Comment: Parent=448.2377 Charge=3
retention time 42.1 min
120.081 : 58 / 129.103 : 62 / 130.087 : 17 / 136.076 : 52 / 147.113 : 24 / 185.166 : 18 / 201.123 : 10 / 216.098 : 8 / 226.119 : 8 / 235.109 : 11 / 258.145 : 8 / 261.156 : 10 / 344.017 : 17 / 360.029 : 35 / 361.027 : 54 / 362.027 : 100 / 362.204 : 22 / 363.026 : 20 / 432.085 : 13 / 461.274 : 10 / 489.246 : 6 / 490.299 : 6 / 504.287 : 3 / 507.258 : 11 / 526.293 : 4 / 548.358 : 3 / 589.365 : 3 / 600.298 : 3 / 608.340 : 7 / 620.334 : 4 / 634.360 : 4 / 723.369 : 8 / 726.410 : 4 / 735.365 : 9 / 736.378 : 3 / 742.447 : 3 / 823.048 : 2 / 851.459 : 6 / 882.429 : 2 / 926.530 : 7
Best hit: KYGASLDFVTNK - very strong, 99%
Mods: none; Formula: C61H95N15O19; Theoretical neutral mass: 1341.6929 Da; Error: -1.2 ppm; Share of listed intensity explained: 47%; Protein: Eukaryotic peptide chain release factor subunit 1 (PF3D7_0212300, O96203); Location: 378-389
Interpreted peaks:
120.081 : 58 "imm. F" / 129.103 : 62 "y1-H2O" / 130.087 : 17 "y1-NH3" / 136.076 : 52 "imm. Y" / 147.113 : 24 "y1" / 185.166 : 18 "none" / 201.123 : 10 "none" / 216.098 : 8 "int. GAS" / 226.119 : 8 "none" / 235.109 : 11 "none" / 258.145 : 8 "none" / 261.156 : 10 "y2" / 344.017 : 17 "none" / 360.029 : 35 "none" / 361.027 : 54 "none" / 362.027 : 100 "none" / 362.204 : 22 "y3" / 363.026 : 20 "none" / 432.085 : 13 "none" / 461.274 : 10 "y4" / 489.246 : 6 "b5-H2O" / 490.299 : 6 "none" / 504.287 : 3 "none" / 507.258 : 11 "b5" / 526.293 : 4 "none" / 548.358 : 3 "none" / 589.365 : 3 "none" / 600.298 : 3 "none" / 608.340 : 7 "y5" / 620.334 : 4 "b6" / 634.360 : 4 "none" / 723.369 : 8 "y6" / 726.410 : 4 "none" / 735.365 : 9 "b7" / 736.378 : 3 "none" / 742.447 : 3 "none" / 823.048 : 2 "none" / 851.459 : 6 "none" / 882.429 : 2 "b8" / 926.530 : 7 "none"

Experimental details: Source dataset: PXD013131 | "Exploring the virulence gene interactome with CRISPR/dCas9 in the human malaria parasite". The sample is from Plasmodium falciparum 3D7. The digest was prepared with trypsin. Instrument = Q Exactive HF-X; fragmentation = HCD.